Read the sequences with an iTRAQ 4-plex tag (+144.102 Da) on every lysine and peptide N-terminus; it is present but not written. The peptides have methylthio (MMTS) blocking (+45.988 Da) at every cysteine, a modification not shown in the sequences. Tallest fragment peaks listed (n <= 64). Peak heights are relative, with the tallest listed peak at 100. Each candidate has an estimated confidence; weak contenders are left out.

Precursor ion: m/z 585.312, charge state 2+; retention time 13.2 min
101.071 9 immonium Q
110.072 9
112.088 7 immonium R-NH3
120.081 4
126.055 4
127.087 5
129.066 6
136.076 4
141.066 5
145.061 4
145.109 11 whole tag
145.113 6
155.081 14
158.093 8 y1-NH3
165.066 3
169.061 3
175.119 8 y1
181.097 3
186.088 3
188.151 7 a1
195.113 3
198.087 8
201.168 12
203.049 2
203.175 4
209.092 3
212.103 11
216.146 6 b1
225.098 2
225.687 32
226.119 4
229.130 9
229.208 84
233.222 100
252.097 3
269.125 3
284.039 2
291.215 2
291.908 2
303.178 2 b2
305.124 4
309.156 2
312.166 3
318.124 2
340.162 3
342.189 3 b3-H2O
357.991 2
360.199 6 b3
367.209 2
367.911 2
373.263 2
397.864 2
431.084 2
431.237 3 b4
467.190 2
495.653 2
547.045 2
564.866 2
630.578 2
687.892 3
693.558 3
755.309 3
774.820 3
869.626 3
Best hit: ASGAPPGGQQR
Probability correct: 90%
Modifications: only the fixed ones; Elemental formula: C45[13C]3H80N17[15N]O16; Intensity explained: 15%; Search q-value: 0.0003; Organism: Mus musculus; Observed mass: 1168.609 Da; Residues the ladder does not order: P5-Q10

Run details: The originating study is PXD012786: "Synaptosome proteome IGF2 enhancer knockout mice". Biological source: Mus musculus. Experimental condition: strain: 129S1 background; material: striatal synaptosomes; itraq channels: wild type and Igf2 enhancer knockout striatum pools. The proteins underwent trypsin digestion. The experiment used Q Exactive as its mass spectrometer.